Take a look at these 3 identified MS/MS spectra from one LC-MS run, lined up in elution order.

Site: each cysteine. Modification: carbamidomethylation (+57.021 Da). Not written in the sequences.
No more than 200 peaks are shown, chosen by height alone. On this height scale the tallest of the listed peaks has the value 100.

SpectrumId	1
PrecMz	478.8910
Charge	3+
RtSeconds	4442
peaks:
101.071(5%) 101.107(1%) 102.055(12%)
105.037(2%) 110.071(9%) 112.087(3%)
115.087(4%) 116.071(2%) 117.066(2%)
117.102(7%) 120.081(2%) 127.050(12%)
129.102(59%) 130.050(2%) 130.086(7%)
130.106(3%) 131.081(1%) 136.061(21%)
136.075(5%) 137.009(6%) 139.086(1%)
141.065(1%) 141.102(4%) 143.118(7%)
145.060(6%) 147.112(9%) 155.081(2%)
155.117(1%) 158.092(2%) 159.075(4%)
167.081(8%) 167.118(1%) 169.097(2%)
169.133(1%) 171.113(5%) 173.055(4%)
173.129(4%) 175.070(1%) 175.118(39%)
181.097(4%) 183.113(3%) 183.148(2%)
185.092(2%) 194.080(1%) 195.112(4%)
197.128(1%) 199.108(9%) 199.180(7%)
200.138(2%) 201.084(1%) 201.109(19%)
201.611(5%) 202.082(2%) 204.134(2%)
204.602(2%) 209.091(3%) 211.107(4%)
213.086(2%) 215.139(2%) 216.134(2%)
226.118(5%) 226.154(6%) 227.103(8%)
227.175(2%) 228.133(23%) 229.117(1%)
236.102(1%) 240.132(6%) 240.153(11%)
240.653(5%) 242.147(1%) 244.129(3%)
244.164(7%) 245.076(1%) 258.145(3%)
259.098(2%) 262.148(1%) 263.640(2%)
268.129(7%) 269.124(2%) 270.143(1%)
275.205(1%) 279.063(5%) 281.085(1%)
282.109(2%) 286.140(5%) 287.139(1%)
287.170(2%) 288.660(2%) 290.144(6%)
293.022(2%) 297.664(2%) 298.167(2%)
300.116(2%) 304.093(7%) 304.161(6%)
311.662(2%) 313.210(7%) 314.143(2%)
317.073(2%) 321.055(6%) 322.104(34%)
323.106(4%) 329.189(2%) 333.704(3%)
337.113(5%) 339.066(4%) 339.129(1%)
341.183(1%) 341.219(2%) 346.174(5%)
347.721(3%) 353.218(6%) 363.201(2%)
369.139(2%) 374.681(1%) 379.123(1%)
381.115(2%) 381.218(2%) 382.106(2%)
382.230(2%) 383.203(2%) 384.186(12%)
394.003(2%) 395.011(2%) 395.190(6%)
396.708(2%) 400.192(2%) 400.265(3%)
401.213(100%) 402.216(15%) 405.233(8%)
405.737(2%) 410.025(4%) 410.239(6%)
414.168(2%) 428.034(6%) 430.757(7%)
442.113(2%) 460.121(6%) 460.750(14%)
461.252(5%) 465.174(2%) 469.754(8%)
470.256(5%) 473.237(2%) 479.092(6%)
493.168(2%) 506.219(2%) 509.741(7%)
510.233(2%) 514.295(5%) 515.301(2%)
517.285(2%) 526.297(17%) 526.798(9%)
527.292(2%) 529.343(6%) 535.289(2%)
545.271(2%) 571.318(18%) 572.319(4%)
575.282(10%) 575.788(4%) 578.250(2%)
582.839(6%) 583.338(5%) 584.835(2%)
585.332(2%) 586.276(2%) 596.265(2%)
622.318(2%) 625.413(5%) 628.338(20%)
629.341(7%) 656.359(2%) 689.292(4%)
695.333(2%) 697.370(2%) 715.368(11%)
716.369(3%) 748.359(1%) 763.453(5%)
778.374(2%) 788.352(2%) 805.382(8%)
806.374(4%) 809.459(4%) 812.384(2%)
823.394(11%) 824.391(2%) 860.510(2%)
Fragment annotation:
175.118: y1 +R
304.161: y2 +E
401.213: y3 +P
201.109: y3(2+)
514.295: y4 +L
571.318: y5 +G
628.338: y6 +G
715.368: y7 +S
228.133: b2 +VQ
341.219: b3 +I
158.092: y1-NH3
383.203: y3-H2O
384.186: y3-NH3
812.384: y8-H2O
211.107: b2-NH3
410.239: b4-H3PO4
622.318: b6-H3PO4
823.394: b9-H3PO4
200.138: a2
202.082: internal SGG
282.109: internal PDS-H2O
300.116: internal PDS
493.168: internal IS[Phospho]PD
101.071: immonium Q
102.055: immonium E
112.087: immonium R-NH3
201.611: y3(2+)+i
402.216: y3+i
515.301: y4+i
572.319: y5+i
629.341: y6+i
716.369: y7+i
824.391: b9-H3PO4+i
Best candidate: VQIS[Phospho]PDSGGLPER
Probability correct: 99%
Monoisotopic mass: 1433.6552 Da
Intensity explained: 34%
Measured neutral mass: 1433.651 Da

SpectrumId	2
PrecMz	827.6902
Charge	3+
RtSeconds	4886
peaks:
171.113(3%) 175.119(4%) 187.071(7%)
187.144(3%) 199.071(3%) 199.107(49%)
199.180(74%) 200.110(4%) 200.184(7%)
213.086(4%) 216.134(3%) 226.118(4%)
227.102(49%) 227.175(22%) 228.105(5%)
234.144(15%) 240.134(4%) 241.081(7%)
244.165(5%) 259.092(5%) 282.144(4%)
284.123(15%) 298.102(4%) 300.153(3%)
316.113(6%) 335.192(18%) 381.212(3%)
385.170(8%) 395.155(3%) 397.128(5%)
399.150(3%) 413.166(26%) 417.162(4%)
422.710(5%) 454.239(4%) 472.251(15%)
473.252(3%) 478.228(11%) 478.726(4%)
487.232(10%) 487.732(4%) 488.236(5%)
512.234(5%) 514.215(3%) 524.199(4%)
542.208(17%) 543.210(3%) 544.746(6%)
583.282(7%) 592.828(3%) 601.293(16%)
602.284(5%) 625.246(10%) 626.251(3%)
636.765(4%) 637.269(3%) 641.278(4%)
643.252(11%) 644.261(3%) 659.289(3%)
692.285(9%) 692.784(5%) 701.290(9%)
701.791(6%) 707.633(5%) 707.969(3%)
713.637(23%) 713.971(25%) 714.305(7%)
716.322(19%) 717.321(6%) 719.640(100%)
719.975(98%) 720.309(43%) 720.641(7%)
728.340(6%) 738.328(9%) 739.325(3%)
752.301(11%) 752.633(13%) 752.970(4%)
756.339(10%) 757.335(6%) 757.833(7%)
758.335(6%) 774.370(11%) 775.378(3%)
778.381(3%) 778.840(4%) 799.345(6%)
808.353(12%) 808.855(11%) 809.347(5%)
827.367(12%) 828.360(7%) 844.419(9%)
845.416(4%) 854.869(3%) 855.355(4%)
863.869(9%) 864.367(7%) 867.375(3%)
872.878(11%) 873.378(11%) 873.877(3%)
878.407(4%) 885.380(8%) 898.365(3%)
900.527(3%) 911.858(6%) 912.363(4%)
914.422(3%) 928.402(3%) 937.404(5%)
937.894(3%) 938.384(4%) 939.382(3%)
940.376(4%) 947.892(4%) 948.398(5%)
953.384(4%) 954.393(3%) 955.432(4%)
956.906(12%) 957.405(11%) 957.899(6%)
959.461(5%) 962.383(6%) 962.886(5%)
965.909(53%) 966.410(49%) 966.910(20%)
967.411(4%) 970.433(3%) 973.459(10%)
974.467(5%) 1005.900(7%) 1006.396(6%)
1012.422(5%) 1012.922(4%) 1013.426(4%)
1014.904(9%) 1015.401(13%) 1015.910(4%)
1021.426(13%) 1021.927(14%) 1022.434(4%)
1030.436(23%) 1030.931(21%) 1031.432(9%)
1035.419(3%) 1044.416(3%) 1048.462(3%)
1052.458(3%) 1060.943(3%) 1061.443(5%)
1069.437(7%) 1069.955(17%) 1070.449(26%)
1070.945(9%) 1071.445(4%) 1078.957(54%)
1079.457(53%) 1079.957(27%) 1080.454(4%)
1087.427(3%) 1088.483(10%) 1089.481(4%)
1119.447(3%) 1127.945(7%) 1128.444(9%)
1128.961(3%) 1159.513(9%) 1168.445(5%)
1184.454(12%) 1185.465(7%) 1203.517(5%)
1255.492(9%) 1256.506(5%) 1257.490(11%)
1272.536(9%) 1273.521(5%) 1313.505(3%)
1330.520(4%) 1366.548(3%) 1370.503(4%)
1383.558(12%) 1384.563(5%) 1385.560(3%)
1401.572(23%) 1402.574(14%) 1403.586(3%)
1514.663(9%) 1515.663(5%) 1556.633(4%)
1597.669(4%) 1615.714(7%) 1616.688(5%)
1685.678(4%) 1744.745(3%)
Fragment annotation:
234.144: y2 +SK
335.192: y3 +T
472.251: y4 +H
601.293: y5 +E
716.322: y6 +D
844.419: y7 +K
422.710: y7(2+)
973.459: y8 +E
487.232: y8(2+)
1088.483: y9 +D
544.746: y9(2+)
1203.517: y10 +D
1370.503: y11 +S[Phospho]
1014.904: y17(2+)
1127.945: y19(2+) +PE
752.301: y19(3+)
227.175: b2 +LL
216.134: y2-H2O
454.239: y4-H2O
583.282: y5-H2O
478.228: y8-H2O(2+)
1272.536: y11-H3PO4
636.765: y11-H3PO4(2+)
1401.572: y12-H3PO4
701.290: y12-H3PO4(2+)
1514.663: y13-H3PO4
757.833: y13-H3PO4(2+)
1615.714: y14-H3PO4
808.353: y14-H3PO4(2+)
1744.745: y15-H3PO4
872.878: y15-H3PO4(2+)
937.404: y16-H3PO4(2+)
965.909: y17-H3PO4(2+)
1005.900: y17-H2O(2+)
1030.436: y18-H3PO4(2+)
1078.957: y19-H3PO4(2+)
199.180: a2
187.071: internal EG
199.107: internal PE-CO
227.102: internal PE
241.081: internal EE-H2O
259.092: internal EE
284.123: internal PEG
298.102: internal EGE-H2O
316.113: internal EGE
413.166: internal PEGE
417.162: internal GEET
542.208: internal PEGEE
643.252: internal PEGEET
200.110: internal PE-CO+i
200.184: a2+i
228.105: internal PE+i
473.252: y4+i
478.726: y8-H2O(2+)+i
487.732: y8(2+)+i
543.210: internal PEGEE+i
637.269: y11-H3PO4(2+)+i
644.261: internal PEGEET+i
701.791: y12-H3PO4(2+)+i
717.321: y6+i
752.633: y19(3+)+i
752.970: y19(3+)+2i
758.335: y13-H3PO4(2+)+i
808.855: y14-H3PO4(2+)+i
845.416: y7+i
873.378: y15-H3PO4(2+)+i
873.877: y15-H3PO4(2+)+2i
966.410: y17-H3PO4(2+)+i
966.910: y17-H3PO4(2+)+2i
967.411: y17-H3PO4(2+)+3i
974.467: y8+i
1006.396: y17-H2O(2+)+i
1015.401: y17(2+)+i
1015.910: y17(2+)+2i
1030.931: y18-H3PO4(2+)+i
1031.432: y18-H3PO4(2+)+2i
1079.457: y19-H3PO4(2+)+i
1079.957: y19-H3PO4(2+)+2i
1080.454: y19-H3PO4(2+)+3i
1089.481: y9+i
1128.444: y19(2+)+i
1402.574: y12-H3PO4+i
1403.586: y12-H3PO4+2i
1515.663: y13-H3PO4+i
Best candidate: LLPEGEETLES[Phospho]DDEKDEHTSK
Probability correct: 99%
Monoisotopic mass: 2480.0480 Da
Intensity explained: 54%
Measured neutral mass: 2480.049 Da

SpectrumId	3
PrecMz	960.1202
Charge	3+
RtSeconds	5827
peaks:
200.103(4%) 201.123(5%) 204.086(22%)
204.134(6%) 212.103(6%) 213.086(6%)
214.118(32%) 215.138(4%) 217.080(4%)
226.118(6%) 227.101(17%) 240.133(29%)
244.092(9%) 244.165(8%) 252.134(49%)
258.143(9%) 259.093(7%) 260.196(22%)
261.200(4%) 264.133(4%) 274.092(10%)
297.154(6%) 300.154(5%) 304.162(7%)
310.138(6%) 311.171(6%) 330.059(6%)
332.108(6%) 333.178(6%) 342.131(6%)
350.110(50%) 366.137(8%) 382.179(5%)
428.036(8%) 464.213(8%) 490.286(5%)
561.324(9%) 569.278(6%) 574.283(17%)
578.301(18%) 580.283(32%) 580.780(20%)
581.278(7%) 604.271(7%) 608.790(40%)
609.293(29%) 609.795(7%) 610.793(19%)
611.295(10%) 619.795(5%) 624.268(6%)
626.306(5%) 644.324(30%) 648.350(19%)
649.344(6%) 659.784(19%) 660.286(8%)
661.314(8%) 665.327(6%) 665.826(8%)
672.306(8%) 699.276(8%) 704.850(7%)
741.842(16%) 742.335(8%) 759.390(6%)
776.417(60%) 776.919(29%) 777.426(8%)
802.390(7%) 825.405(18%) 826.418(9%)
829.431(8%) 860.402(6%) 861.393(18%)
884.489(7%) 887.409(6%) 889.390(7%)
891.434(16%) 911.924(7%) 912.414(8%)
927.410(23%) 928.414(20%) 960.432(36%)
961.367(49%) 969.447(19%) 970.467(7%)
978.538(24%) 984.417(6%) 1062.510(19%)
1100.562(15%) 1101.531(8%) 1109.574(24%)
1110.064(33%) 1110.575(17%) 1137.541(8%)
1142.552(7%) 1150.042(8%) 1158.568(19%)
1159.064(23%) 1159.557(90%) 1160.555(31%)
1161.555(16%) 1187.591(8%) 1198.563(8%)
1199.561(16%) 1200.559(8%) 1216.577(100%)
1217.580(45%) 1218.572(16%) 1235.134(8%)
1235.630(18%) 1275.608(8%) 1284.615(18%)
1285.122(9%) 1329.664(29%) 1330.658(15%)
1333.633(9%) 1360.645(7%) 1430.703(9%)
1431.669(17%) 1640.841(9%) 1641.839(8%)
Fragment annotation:
260.196: y2 +IK
490.286: y4 +TE
561.324: y5 +A
648.350: y6 +S
776.417: y7 +Q
891.434: y8 +D
1062.510: y10 +GN
1159.557: y11 +P
580.283: y11(2+)
1216.577: y12 +G
608.790: y12(2+)
1329.664: y13 +I
665.327: y13(2+)
1430.703: y14 +T
1640.841: y16 +PL
1158.568: y22(2+)
1284.615: y24(2+) +AT[Phospho]
214.118: b2 +NV
311.171: b3 +P
860.402: b16(2+)
759.390: y7-NH3
1142.552: y11-NH3
1198.563: y12-H2O
1199.561: y12-NH3
1101.531: y21-NH3(2+)
1109.574: y22-H3PO4(2+)
1150.042: y22-NH3(2+)
1275.608: y24-H2O(2+)
212.103: internal GPG
215.138: internal LT
244.092: internal DQ
350.110: internal PAT[Phospho]
261.200: y2+i
580.780: y11(2+)+i
581.278: y11(2+)+2i
609.293: y12(2+)+i
609.795: y12(2+)+2i
665.826: y13(2+)+i
777.426: y7+i
1159.064: y22(2+)+i
1160.555: y11+i
1161.555: y11+2i
1200.559: y12-NH3+i
1217.580: y12+i
1285.122: y24(2+)+i
1330.658: y13+i
1641.839: y16+i
Best candidate: NVPAT[Phospho]PPRTGS[Phospho]PLTIGPGNDQSATEIK
Probability correct: 95%
Monoisotopic mass: 2877.3311 Da
Intensity explained: 50%
Measured neutral mass: 2877.339 Da

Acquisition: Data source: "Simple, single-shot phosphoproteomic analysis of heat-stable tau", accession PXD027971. The study covers Macaca mulatta and Rattus norvegicus. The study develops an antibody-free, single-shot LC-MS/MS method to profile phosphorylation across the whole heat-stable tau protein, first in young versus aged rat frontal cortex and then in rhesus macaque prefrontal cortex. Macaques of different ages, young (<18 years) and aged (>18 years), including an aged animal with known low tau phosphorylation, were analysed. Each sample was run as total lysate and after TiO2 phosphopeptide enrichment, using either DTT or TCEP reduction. The sample: material: dorsolateral prefrontal cortex; time: 15.5 years of age; age group: young; extract: heat-stable fraction, TiO2 phosphopeptide enrichment. Proteolysis was carried out with trypsin. The peptides were measured on Q Exactive.